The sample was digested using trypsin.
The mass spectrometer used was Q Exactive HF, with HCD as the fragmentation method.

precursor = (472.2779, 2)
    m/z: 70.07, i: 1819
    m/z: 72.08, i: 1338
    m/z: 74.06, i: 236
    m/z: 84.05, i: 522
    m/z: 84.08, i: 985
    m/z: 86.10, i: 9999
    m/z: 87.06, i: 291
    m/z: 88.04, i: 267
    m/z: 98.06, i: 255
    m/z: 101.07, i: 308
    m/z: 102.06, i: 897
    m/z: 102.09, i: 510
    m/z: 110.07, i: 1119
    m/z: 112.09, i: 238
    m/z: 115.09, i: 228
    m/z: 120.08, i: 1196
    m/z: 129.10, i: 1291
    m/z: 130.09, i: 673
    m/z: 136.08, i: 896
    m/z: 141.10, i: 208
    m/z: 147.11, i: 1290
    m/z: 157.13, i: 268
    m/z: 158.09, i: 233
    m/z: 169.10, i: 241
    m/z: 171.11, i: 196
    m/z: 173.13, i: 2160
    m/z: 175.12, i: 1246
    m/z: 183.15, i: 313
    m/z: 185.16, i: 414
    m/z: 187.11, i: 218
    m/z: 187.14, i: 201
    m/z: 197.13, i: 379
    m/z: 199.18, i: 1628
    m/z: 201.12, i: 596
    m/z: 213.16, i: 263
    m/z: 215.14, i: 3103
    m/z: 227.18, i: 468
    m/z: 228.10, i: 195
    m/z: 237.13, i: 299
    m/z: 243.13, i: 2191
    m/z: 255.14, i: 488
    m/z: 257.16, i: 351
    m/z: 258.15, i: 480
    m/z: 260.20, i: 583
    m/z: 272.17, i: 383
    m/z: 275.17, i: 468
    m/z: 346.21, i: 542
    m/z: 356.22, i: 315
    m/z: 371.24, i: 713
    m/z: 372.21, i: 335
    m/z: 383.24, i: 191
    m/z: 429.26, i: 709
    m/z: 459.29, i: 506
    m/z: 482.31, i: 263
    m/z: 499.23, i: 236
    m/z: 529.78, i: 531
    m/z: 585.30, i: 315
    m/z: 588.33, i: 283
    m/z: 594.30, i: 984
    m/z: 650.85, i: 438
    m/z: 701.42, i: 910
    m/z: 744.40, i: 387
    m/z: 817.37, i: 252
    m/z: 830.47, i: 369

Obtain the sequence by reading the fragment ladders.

With a charge of 2+, the precursor at m/z 472.2779 amounts to 942.541 Da as a neutral molecule.

y series, C-terminal end first, starting from the mass of water plus a proton (19.018):
y1 147.11: +128.09 = K
y2 275.17: +128.06 = Q
y3 346.21: +71.04 = A
y4 459.29: +113.08 = L/I
y5 588.33: +129.04 = E
y6 701.42: +113.09 = L/I
y7 830.47: +129.05 = E
Spacing between the final y ion and MH+: 113.08 = L/I

In the b series, reading runs from the N-terminus and begins at a proton (1.007):
b2 243.13: +242.12 = perhaps E + L/I, or K + N (order unknown)
b3 356.22: +113.09 = L/I

Calculated mass 942.539 Da; matched peptide LELELAQK. The steps do not tell L from I, so the letters chosen there are not shown by the ladders.

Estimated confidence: 99%
Interpreted peaks:
| m/z | ion |
|---|---|
| 86.10 | Imm-L/I |
| 215.14 | a(2) |
| 243.13 | b(2) |
| 129.10 | y(1)-H2O |
| 147.11 | y(1) |
| 84.08 | Imm-K-NH3 |
| 701.42 | y(6) |
| 102.06 | Imm-E |
| 130.09 | y(1)-NH3 |
| 346.21 | y(3) |
| 84.05 | Imm-E-H2O |
| 459.29 | y(4) |
| 258.15 | y(2)-NH3 |
| 275.17 | y(2) |
| 830.47 | y(7) |
| 257.16 | y(2)-H2O |
| 356.22 | b(3) |
| 101.07 | Imm-Q |
| 588.33 | y(5) |